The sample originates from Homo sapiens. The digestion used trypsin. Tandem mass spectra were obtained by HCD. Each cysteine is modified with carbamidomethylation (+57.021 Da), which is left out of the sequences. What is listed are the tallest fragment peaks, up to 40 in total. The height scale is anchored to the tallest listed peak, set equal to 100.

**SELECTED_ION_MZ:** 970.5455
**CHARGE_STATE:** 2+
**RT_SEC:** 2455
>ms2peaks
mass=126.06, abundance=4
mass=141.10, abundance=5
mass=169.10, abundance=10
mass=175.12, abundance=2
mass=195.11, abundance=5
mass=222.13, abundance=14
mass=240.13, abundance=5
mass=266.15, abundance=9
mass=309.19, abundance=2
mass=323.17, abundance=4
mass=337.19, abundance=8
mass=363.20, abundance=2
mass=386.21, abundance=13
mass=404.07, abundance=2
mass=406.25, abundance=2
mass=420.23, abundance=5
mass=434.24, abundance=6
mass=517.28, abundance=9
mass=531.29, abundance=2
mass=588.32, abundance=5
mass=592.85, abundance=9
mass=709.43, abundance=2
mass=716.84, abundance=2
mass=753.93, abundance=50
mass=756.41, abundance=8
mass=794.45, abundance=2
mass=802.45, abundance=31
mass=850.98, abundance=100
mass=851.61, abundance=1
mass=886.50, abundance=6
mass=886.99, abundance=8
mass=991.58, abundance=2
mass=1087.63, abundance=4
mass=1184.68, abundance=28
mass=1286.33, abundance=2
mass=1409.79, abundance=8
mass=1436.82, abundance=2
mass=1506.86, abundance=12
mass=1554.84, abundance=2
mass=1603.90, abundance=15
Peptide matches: {"APAPPPPQPPPPSPLIPNR": "near certain"}
PTMs: none
Precursor error: +4.4 ppm
Intensity explained: 94%
Organism: Homo sapiens
Order not fixed by the main ion series: A1-P2, P7-Q8, P10-S13, P14-I16, P17-N18
Assignments: 175.12: y1; 386.21: y3; 709.43: y6; 1087.63: y10; 1184.68: y11; 592.85: y11^2+; 1409.79: y13; 1506.86: y14; 753.93: y14^2+; 1603.90: y15; 802.45: y15^2+; 850.98: y16^2+; 886.50: y17^2+; 169.10: b2; 240.13: b3; 337.19: b4; 434.24: b5; 531.29: b6; 756.41: b8; 222.13: b3-H2O; 141.10: a2; 309.19: a4; 406.25: a5; 195.11: PP internal; 266.15: PAP internal; 323.17: PPQ internal; 363.20: PAPP internal; 420.23: PPPQ internal; 517.28: PPPPQ internal; 886.99: y17^2+ iso1